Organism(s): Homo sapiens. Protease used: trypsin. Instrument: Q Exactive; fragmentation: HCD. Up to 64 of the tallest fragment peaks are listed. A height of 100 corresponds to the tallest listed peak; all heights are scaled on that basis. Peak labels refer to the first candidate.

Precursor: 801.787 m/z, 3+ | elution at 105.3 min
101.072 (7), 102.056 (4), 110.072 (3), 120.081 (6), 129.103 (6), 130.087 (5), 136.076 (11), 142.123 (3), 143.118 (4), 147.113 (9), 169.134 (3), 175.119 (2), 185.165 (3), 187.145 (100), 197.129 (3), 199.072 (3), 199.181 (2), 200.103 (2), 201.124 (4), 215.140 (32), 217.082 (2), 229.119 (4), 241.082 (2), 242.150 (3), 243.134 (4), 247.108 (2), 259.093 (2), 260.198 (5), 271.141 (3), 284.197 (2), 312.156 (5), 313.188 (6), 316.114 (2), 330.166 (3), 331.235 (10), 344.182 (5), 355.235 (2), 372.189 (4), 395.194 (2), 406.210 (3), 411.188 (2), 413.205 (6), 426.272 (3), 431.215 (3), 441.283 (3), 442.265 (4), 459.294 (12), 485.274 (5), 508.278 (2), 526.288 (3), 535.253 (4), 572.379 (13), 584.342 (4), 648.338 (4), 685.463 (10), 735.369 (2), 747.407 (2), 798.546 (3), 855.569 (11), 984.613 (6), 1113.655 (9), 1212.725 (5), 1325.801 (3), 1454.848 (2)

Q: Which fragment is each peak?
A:
147.113 → y1
260.198 → y2
331.235 → y3
459.294 → y4
572.379 → y5
685.463 → y6
798.546 → y7
855.569 → y8
984.613 → y9
1113.655 → y10
1212.725 → y11
1325.801 → y12
1454.848 → y13
215.140 → b2
344.182 → b3
431.215 → b4
129.103 → y1-H2O
130.087 → y1-NH3
441.283 → y4-H2O
442.265 → y4-NH3
197.129 → b2-H2O
413.205 → b4-H2O
526.288 → b5-H2O
187.145 → a2
199.072 → ES-H2O internal
200.103 → QA internal
201.124 → SL internal
217.082 → ES internal
229.119 → VE internal
241.082 → EE-H2O internal
242.150 → IQ internal
243.134 → IE internal
259.093 → EE internal
284.197 → GLL internal
312.156 → IES-H2O internal
313.188 → IQA internal
316.114 → EEG internal
330.166 → IES internal
355.235 → LIQ internal
372.189 → K[+114.0429]E internal
406.210 → YK[+114.0429] internal
426.272 → LIQA internal
485.274 → K[+114.0429]EL internal
535.253 → YK[+114.0429]E internal
584.342 → K[+114.0429]ELV internal
648.338 → LYK[+114.0429]E internal
101.072 → imm Q
102.056 → imm E
136.076 → imm Y

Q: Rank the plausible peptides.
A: TIESLYK[+114.0429]ELVEEGLLIQALK, 0.99